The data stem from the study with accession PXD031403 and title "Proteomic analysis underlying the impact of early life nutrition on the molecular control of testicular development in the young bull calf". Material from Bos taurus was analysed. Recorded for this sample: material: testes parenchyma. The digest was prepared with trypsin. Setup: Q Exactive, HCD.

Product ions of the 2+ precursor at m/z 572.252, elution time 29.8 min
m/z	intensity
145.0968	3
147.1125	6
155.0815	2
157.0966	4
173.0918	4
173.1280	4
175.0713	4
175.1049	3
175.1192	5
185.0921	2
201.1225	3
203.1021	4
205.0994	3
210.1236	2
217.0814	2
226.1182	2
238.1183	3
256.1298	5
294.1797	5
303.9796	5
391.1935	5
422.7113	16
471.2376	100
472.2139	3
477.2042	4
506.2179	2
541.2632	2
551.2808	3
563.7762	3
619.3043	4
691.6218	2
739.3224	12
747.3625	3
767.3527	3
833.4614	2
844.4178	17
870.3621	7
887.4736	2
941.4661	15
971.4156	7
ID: ATTMSENDFK
Certainty: 0.99
Modifications: none
Molecular formula: C47H74N12O19S
Matched intensity: 22%
Protein: Junctional adhesion molecule B (JAM2, A4IFI9)
Protein positions: 282-291
Protein's organism: Bos taurus
Neutral mass: 1142.489 Da
Annotation:
145.0968	3	a2
147.1125	6	y1
155.0815	2	b2-H2O
157.0966	4	unassigned
173.0918	4	b2
173.1280	4	unassigned
175.0713	4	unassigned
175.1049	3	unassigned
175.1192	5	unassigned
185.0921	2	unassigned
201.1225	3	unassigned
203.1021	4	unassigned
205.0994	3	unassigned
210.1236	2	unassigned
217.0814	2	unassigned
226.1182	2	unassigned
238.1183	3	unassigned
256.1298	5	b3-H2O
294.1797	5	y2
303.9796	5	unassigned
391.1935	5	y3-H2O
422.7113	16	unassigned
471.2376	100	unassigned
472.2139	3	unassigned
477.2042	4	y8-H2O(2+)
506.2179	2	y4-NH3
541.2632	2	unassigned
551.2808	3	unassigned
563.7762	3	unassigned
619.3043	4	unassigned
691.6218	2	unassigned
739.3224	12	y6
747.3625	3	unassigned
767.3527	3	unassigned
833.4614	2	unassigned
844.4178	17	unassigned
870.3621	7	y7
887.4736	2	unassigned
941.4661	15	unassigned
971.4156	7	y8
Probable co-eluting peptide: TTPPQLDTDR (2+), giving y1 175.1192, b2 203.1021, y5 619.3043, y6 747.3625, y7 844.4178, y8 941.4661